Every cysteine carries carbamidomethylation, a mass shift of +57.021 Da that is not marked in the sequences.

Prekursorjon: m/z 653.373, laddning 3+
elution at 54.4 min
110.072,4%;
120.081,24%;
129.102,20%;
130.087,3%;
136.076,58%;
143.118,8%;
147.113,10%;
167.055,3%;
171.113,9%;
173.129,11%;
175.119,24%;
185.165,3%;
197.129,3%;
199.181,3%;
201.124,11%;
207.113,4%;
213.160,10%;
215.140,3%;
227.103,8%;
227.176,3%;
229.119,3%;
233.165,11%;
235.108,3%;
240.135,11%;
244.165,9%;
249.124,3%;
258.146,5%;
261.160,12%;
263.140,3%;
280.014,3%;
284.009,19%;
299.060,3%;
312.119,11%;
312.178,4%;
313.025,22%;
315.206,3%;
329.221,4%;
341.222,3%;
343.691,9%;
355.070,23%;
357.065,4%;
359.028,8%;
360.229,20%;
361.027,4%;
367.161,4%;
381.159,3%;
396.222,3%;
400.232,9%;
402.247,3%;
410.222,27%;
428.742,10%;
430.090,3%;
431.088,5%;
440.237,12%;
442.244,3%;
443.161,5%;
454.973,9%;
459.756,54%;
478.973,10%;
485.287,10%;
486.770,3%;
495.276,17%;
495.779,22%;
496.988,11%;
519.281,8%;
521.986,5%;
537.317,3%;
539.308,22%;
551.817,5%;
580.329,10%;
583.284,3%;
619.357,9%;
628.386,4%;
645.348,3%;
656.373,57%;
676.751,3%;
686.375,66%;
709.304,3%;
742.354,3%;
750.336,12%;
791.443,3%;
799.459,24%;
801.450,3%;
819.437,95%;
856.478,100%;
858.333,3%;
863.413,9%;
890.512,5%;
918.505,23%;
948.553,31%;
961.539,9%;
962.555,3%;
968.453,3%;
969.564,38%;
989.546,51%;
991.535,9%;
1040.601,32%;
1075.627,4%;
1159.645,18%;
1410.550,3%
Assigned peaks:
y1 +R 175.119
y2 +H 312.178
y3 +Q 440.237
y4 +V 539.308
y5 +F 686.375
y5^2+ 343.691
y6 +I 799.459
y6^2+ 400.232
y7 +G 856.478
y7^2+ 428.742
y8 +L 969.564
y8^2+ 485.287
y9 +A 1040.601
b6 656.373
b7 +Y 819.437
b7^2+ 410.222
b8 +V 918.505
b8^2+ 459.756
b9 +A 989.546
b9^2+ 495.276
b10^2+ +L 551.817
b11 +G 1159.645
b11^2+ 580.329
y14-H2O^2+ 791.443
b4-H2O 442.244
a8 890.512
internal VA-CO 143.118
internal VA 171.113
internal PV 197.129
internal IF-CO 233.165
internal IF 261.160
internal VY 263.140
internal IFV 360.229
imm(H) 110.072
imm(F) 120.081
imm(Y) 136.076
Best candidate: RTTTPVYVALGIFVQHR (very high)
Monoisotopic mass: 1957.0898 Da
Explained intensity: 67%
Cleavages seen: 11 of 16
Stretches of unproven order: R1-V6

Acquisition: The biological source of the sample is Homo sapiens. MS2 fragmentation method: HCD.